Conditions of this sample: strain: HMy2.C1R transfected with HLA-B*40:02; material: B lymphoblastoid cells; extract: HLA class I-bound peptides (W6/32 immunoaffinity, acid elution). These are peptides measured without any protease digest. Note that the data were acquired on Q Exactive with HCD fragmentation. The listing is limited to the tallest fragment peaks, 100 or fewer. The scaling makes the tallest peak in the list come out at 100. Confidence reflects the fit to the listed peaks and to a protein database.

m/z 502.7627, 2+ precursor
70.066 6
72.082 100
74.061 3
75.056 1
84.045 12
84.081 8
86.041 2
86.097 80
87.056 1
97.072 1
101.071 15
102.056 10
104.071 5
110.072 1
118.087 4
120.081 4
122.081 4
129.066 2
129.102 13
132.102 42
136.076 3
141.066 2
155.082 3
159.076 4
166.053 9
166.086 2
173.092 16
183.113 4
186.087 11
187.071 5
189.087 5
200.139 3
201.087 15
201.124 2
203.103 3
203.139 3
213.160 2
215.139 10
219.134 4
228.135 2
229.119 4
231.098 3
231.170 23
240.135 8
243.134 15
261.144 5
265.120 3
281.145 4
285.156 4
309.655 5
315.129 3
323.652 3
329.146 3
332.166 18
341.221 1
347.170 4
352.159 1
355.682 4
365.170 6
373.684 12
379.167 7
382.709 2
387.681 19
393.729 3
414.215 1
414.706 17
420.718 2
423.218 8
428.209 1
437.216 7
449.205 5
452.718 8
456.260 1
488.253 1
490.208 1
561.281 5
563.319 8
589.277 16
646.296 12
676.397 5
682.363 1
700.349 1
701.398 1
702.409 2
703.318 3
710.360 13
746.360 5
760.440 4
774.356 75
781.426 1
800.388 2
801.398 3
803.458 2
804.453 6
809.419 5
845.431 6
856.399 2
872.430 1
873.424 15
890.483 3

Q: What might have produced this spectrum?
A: ADRM(ox)VGQVL
Match confidence: very strong

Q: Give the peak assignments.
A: imm V = 72.082; imm Q-NH3 = 84.045; imm L/I = 86.097; imm Q = 101.071; y1 = 132.102; a2 = 159.076; internal GQ = 186.087; b2 = 187.071; internal QV-CO = 200.139; y2-H2O = 213.160; internal QV = 228.135; y2 = 231.170; internal VGQ = 285.156; b6^2+ = 323.652; y3-H2O = 341.221; b7-NH3^2+ = 379.167; b7^2+ = 387.681; b8-H2O^2+ = 428.209; b8^2+ = 437.216; b4 = 490.208; a5 = 561.281; b5 = 589.277; b6 = 646.296; b7-CH4SO = 710.360; a7 = 746.360; b7 = 774.356; a8 = 845.431; b8-NH3 = 856.399; b8 = 873.424

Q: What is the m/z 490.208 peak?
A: The signal at m/z 490.208 corresponds to b4, namely the first 4 residues (ADRM), charge 1+.

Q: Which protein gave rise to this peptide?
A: Eukaryotic translation initiation factor 2 subunit 3 (EIF2S3, P41091), residues 350 to 358.

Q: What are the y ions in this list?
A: y1 and y2.